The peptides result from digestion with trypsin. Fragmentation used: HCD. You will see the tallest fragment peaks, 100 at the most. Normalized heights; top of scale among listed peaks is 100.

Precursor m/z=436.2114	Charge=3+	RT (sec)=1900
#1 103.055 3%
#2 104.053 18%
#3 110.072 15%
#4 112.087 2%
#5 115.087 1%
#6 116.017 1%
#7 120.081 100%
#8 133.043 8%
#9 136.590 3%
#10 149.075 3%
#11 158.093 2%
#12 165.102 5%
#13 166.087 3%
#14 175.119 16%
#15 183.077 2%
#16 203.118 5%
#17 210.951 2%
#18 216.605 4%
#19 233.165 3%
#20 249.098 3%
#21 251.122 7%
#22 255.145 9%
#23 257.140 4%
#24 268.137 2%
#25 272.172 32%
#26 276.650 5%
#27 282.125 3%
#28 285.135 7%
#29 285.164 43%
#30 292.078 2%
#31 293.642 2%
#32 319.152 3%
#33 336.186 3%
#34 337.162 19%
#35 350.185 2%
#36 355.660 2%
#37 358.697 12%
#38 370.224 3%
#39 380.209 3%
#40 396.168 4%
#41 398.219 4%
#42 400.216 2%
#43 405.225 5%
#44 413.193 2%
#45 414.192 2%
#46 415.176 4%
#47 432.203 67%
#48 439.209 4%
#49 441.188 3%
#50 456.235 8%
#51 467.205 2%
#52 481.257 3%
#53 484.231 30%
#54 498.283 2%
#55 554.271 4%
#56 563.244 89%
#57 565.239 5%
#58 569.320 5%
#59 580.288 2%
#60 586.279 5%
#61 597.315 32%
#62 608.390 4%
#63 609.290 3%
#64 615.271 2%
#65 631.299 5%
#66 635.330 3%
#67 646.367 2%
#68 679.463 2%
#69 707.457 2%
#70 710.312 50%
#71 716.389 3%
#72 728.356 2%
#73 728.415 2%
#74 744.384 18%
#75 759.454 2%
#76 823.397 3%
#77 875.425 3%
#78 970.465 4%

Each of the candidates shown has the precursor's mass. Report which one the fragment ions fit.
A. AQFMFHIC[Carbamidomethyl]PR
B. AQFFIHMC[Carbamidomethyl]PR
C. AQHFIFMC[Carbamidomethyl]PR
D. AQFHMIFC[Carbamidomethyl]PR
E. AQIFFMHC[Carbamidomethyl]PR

The answer is C, AQHFIFMC[Carbamidomethyl]PR. How many b and y ions match? 7 for A, 10 for B, 17 for C, 11 for D and 8 for E.

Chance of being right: 99%
Fragment ions:
immonium F: 120.081
y4: 563.244
y3: 432.203
y5: 710.312
y2: 272.172
b5: 597.315
b4: 484.231
b3: 337.162
immonium M: 104.053
b6: 744.384
y1: 175.119
immonium H: 110.072
y2-NH3: 255.145
a4: 456.235
immonium C(cam): 133.043
HF internal: 285.135
a5: 569.320
y3-NH3: 415.176
y3++: 216.605
y7: 970.465
HFI internal: 398.219
HF-CO internal: 257.140
y8++: 554.271
b3-H2O: 319.152
a6: 716.389
y6: 823.397
y4++: 282.125
y2++: 136.590
b7: 875.425
y3-H2O: 414.192
MC[Carbamidomethyl] internal: 292.078
y5++: 355.660
QHF internal: 413.193
immonium R-NH3: 112.087
b4-NH3: 467.205
b5-NH3: 580.288
y1-NH3: 158.093
b2-NH3: 183.077